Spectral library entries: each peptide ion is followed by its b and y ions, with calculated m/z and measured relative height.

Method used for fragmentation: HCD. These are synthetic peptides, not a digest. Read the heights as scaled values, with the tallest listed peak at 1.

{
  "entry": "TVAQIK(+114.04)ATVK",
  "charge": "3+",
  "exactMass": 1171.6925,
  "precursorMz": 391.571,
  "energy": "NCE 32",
  "peak_list": {"147.113": [0.840, "y(1)"], "201.123": [0.800, "b(2)"], "246.181": [0.330, "y(2)"], "272.160": [0.140, "b(3)"], "347.229": [0.350, "y(3)"], "387.248": [0.100, "y(6)²⁺"], "400.219": [0.080, "b(4)"], "418.266": [0.900, "y(4)"], "451.277": [0.030, "y(7)²⁺"], "486.795": [0.070, "y(8)²⁺"], "660.404": [0.980, "y(5)"], "773.488": [1.000, "y(6)"], "901.547": [0.080, "y(7)"], "972.584": [0.040, "y(8)"]}
}

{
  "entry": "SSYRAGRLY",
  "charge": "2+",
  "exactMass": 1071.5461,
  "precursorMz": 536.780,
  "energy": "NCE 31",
  "peak_list": {"175.071": [0.200, "b(2)"], "182.081": [0.800, "y(1)"], "295.165": [0.200, "y(2)"], "389.701": [1.000, "b(7)²⁺"], "446.243": [0.200, "b(8)²⁺"], "508.288": [0.200, "y(4)"], "579.325": [0.600, "y(5)"]}
}

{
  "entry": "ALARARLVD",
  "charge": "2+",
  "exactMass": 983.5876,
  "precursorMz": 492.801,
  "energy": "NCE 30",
  "peak_list": {"134.045": [0.040, "y(1)"], "185.128": [0.190, "b(2)"], "233.113": [0.080, "y(2)"], "256.166": [0.020, "b(3)"], "320.206": [0.200, "b(6)²⁺"], "365.222": [0.020, "y(6)²⁺"], "376.748": [0.170, "b(7)²⁺"], "400.741": [0.040, "y(7)²⁺"], "426.282": [1.000, "b(8)²⁺"], "457.283": [0.030, "y(8)²⁺"], "502.298": [0.020, "y(4)"], "573.336": [0.090, "y(5)"]}
}

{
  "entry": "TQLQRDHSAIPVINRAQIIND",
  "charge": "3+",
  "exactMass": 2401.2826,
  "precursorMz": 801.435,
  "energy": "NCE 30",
  "peak_list": {"134.045": [0.089, "y(1)"], "230.114": [0.100, "b(2)"], "248.088": [0.256, "y(2)"], "343.198": [0.033, "b(3)"], "361.172": [0.044, "y(3)"], "440.225": [0.178, "b(7)²⁺"], "483.741": [0.511, "b(8)²⁺"], "519.260": [1.000, "b(9)²⁺"], "575.802": [0.433, "b(10)²⁺"], "624.328": [0.044, "b(11)²⁺"], "626.854": [0.067, "y(11)²⁺"], "627.357": [0.044, "b(5)"], "673.862": [0.044, "b(12)²⁺"], "742.384": [0.078, "b(6)"], "829.453": [0.033, "y(7)"], "879.443": [0.044, "b(7)"], "943.496": [0.089, "y(8)"], "965.024": [0.111, "b(17)²⁺"], "1021.566": [0.122, "b(18)²⁺"], "1037.512": [0.111, "b(9)"], "1056.580": [0.111, "y(9)"], "1078.108": [0.122, "b(19)²⁺"], "1150.596": [0.322, "b(10)"], "1155.648": [0.044, "y(10)"], "1252.701": [0.689, "y(11)"]}
}

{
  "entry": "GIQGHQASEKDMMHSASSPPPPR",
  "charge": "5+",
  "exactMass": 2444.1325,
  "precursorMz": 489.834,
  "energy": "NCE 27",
  "peak_list": {"171.113": [0.090, "b(2)"], "175.119": [0.180, "y(1)"], "233.642": [0.070, "y(4)²⁺"], "272.172": [0.210, "y(2)"], "282.169": [0.120, "y(5)²⁺"], "299.171": [0.030, "b(3)"], "369.224": [1.000, "y(3)"], "454.715": [0.010, "b(9)²⁺"], "466.277": [0.710, "y(4)"], "517.566": [0.040, "b(14)³⁺"], "546.577": [0.120, "b(15)³⁺"], "563.330": [0.030, "y(5)"], "570.256": [0.230, "b(16)³⁺"], "599.267": [0.200, "b(17)³⁺"], "621.310": [0.020, "b(6)"], "628.277": [0.330, "b(18)³⁺"], "692.347": [0.020, "b(7)"], "707.316": [0.040, "b(13)²⁺"], "737.394": [0.020, "y(7)"], "775.846": [0.060, "b(14)²⁺"], "908.422": [0.020, "b(9)"]}
}

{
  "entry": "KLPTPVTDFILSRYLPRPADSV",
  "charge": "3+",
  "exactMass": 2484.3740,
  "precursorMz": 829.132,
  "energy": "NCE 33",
  "peak_list": {"118.086": [0.024, "y(1)"], "205.118": [0.012, "y(2)"], "242.186": [0.145, "b(2)"], "440.287": [0.024, "b(4)"], "488.235": [0.024, "y(5)"], "630.838": [0.012, "y(11)²⁺"], "741.389": [0.060, "y(7)"], "743.922": [0.012, "y(13)²⁺"], "817.457": [0.205, "y(14)²⁺"], "854.473": [0.024, "y(8)"], "873.003": [0.012, "b(15)²⁺"], "874.970": [0.048, "y(15)²⁺"], "925.494": [0.313, "y(16)²⁺"], "975.028": [0.133, "y(17)²⁺"], "1017.536": [0.012, "y(9)"], "1023.555": [0.843, "y(18)²⁺"], "1074.078": [0.145, "y(19)²⁺"], "1122.605": [1.000, "y(20)²⁺"], "1179.147": [0.060, "y(21)²⁺"]}
}

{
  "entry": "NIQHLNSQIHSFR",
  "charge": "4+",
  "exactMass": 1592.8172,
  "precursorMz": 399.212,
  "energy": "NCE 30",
  "peak_list": {"175.119": [0.230, "y(1)"], "228.134": [0.090, "b(2)"], "273.643": [0.420, "y(4)²⁺"], "322.187": [0.130, "y(2)"], "330.185": [0.130, "y(5)²⁺"], "356.193": [0.010, "b(3)"], "360.693": [0.010, "b(6)²⁺"], "367.865": [0.010, "y(9)³⁺"], "394.214": [0.040, "y(6)²⁺"], "409.219": [0.860, "y(3)"], "413.551": [0.380, "y(10)³⁺"], "437.730": [0.310, "y(7)²⁺"], "456.237": [0.040, "y(11)³⁺"], "494.752": [0.390, "y(8)²⁺"], "546.278": [1.000, "y(4)"], "551.294": [0.340, "y(9)²⁺"], "619.823": [0.110, "y(10)²⁺"], "659.362": [0.320, "y(5)"], "787.421": [0.090, "y(6)"], "874.453": [0.100, "y(7)"], "988.496": [0.080, "y(8)"], "1101.580": [0.040, "y(9)"]}
}

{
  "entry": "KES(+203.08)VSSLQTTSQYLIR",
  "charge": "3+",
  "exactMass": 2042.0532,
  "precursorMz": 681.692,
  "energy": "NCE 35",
  "peak_list": {"175.119": [0.490, "y(1)"], "258.145": [0.190, "b(2)"], "288.203": [0.250, "y(2)"], "401.287": [0.220, "y(3)"], "564.350": [0.410, "y(4)"], "582.293": [0.060, "b(9)²⁺"], "692.409": [0.290, "y(5)"], "748.409": [0.150, "y(13)²⁺"], "779.441": [0.910, "y(6)"], "880.489": [0.730, "y(7)"], "981.536": [1.000, "y(8)"], "1109.595": [0.570, "y(9)"], "1222.679": [0.190, "y(10)"], "1309.711": [0.220, "y(11)"], "1396.743": [0.390, "y(12)"], "1495.812": [0.060, "y(13)"]}
}

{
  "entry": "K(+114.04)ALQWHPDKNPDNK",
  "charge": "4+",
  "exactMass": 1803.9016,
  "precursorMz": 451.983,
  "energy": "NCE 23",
  "peak_list": {"147.113": [0.070, "y(1)"], "237.121": [0.260, "y(4)²⁺"], "261.156": [0.620, "y(2)"], "294.143": [0.120, "y(5)²⁺"], "314.182": [0.150, "b(2)"], "358.190": [0.050, "y(6)²⁺"], "376.183": [0.040, "y(3)"], "417.535": [0.060, "y(10)³⁺"], "427.266": [0.080, "b(3)"], "439.735": [0.340, "b(6)²⁺"], "460.221": [0.060, "y(11)³⁺"], "464.230": [1.000, "y(8)²⁺"], "473.235": [0.600, "y(4)"], "497.916": [0.430, "y(12)³⁺"], "515.592": [0.760, "b(12)³⁺"], "521.595": [0.050, "y(13)³⁺"], "532.760": [0.140, "y(9)²⁺"], "545.775": [0.100, "b(8)²⁺"], "555.325": [0.050, "b(4)"], "587.278": [0.050, "y(5)"], "609.823": [0.550, "b(9)²⁺"], "625.799": [0.240, "y(10)²⁺"], "666.844": [0.100, "b(10)²⁺"], "689.829": [0.250, "y(11)²⁺"], "715.373": [0.060, "y(6)"], "741.404": [0.070, "b(5)"], "746.371": [0.080, "y(12)²⁺"], "781.889": [0.060, "y(13)²⁺"], "878.463": [0.070, "b(6)"], "927.453": [0.110, "y(8)"]}
}

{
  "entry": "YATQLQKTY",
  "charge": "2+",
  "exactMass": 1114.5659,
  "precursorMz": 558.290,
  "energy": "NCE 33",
  "peak_list": {"182.081": [0.810, "y(1)"], "235.108": [1.000, "b(2)"], "283.129": [0.470, "y(2)"], "336.155": [0.160, "b(3)"], "411.224": [0.720, "y(3)"], "467.753": [0.230, "b(8)²⁺"], "539.282": [0.230, "y(4)"], "577.298": [0.140, "b(5)"], "652.366": [0.630, "y(5)"], "705.357": [0.100, "b(6)"], "780.425": [0.230, "y(6)"], "881.473": [0.630, "y(7)"], "934.499": [0.200, "b(8)"], "952.510": [0.340, "y(8)"]}
}

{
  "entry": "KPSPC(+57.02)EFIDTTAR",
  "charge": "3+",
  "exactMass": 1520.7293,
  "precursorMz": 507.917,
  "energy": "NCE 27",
  "peak_list": {"157.097": [0.010, "b(3)²⁺"], "175.119": [0.080, "y(1)"], "224.629": [0.020, "y(4)²⁺"], "226.155": [0.060, "b(2)"], "246.156": [0.040, "y(2)"], "313.187": [0.030, "b(3)"], "338.685": [0.040, "y(6)²⁺"], "347.204": [0.120, "y(3)"], "350.160": [0.080, "b(6)²⁺"], "423.694": [0.080, "b(7)²⁺"], "448.251": [0.300, "y(4)"], "480.236": [0.030, "b(8)²⁺"], "563.278": [1.000, "y(5)"], "570.270": [0.090, "b(5)"], "605.282": [0.020, "y(10)²⁺"], "676.362": [0.320, "y(6)"], "699.313": [0.410, "b(6)"], "823.431": [0.070, "y(7)"], "846.381": [0.590, "b(7)"], "952.473": [0.020, "y(8)"], "959.466": [0.050, "b(8)"], "1074.492": [0.020, "b(9)"]}
}

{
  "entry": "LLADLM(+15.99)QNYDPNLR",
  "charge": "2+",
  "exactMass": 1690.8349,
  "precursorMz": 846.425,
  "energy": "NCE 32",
  "peak_list": {"175.119": [0.070, "y(1)"], "227.175": [0.220, "b(2)"], "288.203": [0.030, "y(2)"], "298.213": [0.030, "b(3)"], "402.246": [0.020, "y(3)"], "413.239": [0.130, "b(4)"], "499.299": [1.000, "y(4)"], "526.324": [0.030, "b(5)"], "583.767": [0.020, "y(9)²⁺"], "614.326": [0.110, "y(5)"], "673.359": [0.010, "b(6)"], "777.389": [0.100, "y(6)"], "891.432": [0.170, "y(7)"], "1019.490": [0.180, "y(8)"], "1166.526": [0.090, "y(9)"], "1279.610": [0.030, "y(10)"], "1394.637": [0.040, "y(11)"], "1465.674": [0.050, "y(12)"]}
}

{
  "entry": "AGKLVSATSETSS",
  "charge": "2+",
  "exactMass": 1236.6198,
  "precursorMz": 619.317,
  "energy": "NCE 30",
  "peak_list": {"106.050": [0.150, "y(1)"], "129.066": [0.020, "b(2)"], "193.082": [0.800, "y(2)"], "257.161": [0.180, "b(3)"], "294.130": [0.260, "y(3)"], "364.719": [0.030, "b(8)²⁺"], "370.245": [0.370, "b(4)"], "423.172": [0.030, "y(4)"], "469.313": [1.000, "b(5)"], "472.756": [0.060, "b(10)²⁺"], "510.204": [0.050, "y(5)"], "523.280": [0.160, "b(11)²⁺"], "556.345": [0.190, "b(6)"], "566.796": [0.030, "b(12)²⁺"], "611.252": [0.080, "y(6)"], "627.382": [0.270, "b(7)"], "682.289": [0.030, "y(7)"], "728.430": [0.300, "b(8)"], "769.321": [0.090, "y(8)"], "815.462": [0.150, "b(9)"], "868.389": [0.010, "y(9)"], "944.505": [0.320, "b(10)"], "1045.552": [0.250, "b(11)"], "1132.584": [0.020, "b(12)"]}
}